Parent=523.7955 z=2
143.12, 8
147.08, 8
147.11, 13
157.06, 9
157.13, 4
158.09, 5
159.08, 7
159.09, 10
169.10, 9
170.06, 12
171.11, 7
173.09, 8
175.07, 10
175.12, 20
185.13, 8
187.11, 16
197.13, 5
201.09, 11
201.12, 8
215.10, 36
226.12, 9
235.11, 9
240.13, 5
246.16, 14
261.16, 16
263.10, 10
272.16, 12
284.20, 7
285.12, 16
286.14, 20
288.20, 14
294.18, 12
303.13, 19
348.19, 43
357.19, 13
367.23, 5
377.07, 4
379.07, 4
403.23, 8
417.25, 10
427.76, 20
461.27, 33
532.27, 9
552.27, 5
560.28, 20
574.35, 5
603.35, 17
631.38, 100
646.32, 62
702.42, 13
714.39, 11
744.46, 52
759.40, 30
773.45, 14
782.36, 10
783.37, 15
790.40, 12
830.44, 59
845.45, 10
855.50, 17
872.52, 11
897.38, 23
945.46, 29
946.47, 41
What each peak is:
y1	147.11
y2	261.16
y3	348.19
y4	461.27
y5	574.35
y6	631.38
y7	744.46
y8	872.52
b2	175.07
b3	303.13
y8-NH3	855.50
y8-H2O++	427.76
b2-H2O	157.06
b3-H2O	285.12
a2	147.08
int(LGI)	284.20
Candidate: SSQLGIISNK 0.99
Chemical formula: C44H79N13O16
Theoretical neutral mass: 1045.5768 Da
Explained intensity: 35%
Bonds covered: 8 of 9
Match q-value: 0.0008
From protein: Nonsense-mediated mRNA decay factor SMG7 (SMG7, Q92540)
Organism: Homo sapiens
Observed mass: 1045.576 Da

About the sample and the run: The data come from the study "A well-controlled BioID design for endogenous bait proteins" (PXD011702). The sample originates from Homo sapiens. Sample details: strain: HCT116; material: cells; treatment: doxorubicin and biotin; dose: doxorubicin 1 µM; biotin 50 µM; time: 24 h; medium: McCoy's 5A with dialyzed FBS; extract: streptavidin enrichment of biotinylated proteins. The enzyme used for digestion was trypsin. Acquisition instrument: Q Exactive. Fragment peaks have been charge-reduced to 1+ wherever their charge could be determined.